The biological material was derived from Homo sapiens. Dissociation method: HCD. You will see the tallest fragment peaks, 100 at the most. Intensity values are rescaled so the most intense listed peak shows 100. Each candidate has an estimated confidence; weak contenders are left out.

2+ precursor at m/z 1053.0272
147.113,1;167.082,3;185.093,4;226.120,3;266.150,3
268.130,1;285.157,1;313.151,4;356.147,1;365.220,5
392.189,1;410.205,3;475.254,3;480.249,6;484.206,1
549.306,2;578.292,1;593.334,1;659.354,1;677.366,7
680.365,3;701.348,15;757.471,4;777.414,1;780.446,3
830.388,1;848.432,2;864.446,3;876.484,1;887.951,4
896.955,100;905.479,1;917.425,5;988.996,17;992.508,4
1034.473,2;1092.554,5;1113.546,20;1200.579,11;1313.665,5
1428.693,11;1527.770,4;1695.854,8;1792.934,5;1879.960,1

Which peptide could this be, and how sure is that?
GAPSPPAVDLSPVSEPEEQAK [99%]

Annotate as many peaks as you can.
896.955 = y17++ | 1113.546 = y10 | 988.996 = y19++ | 701.348 = y6 | 1200.579 = y11 | 1428.693 = y13 | 1695.854 = y16 | 677.366 = b8 | 480.249 = internal PPAVD | 1313.665 = y12 | 917.425 = y8 | 365.220 = internal PPAV | 185.093 = internal PS | 992.508 = b11 | 1527.770 = y14 | 887.951 = y17-H2O++ | 313.151 = b4 | 226.120 = b3 | 410.205 = b5 | 266.150 = internal PPA | 167.082 = internal PS-H2O | 475.254 = y4 | 549.306 = internal PSPPAV | 848.432 = y16++ | 905.479 = b10 | 578.292 = b7 | 593.334 = internal PPAVDL | 147.113 = y1 | 356.147 = internal EPE | 285.157 = a4 | 484.206 = internal PEEQ | 659.354 = b8-H2O | 392.189 = b5-H2O | 830.388 = y7

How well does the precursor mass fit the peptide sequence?
The calculated m/z is 1053.0235, so the error is +3.5 ppm.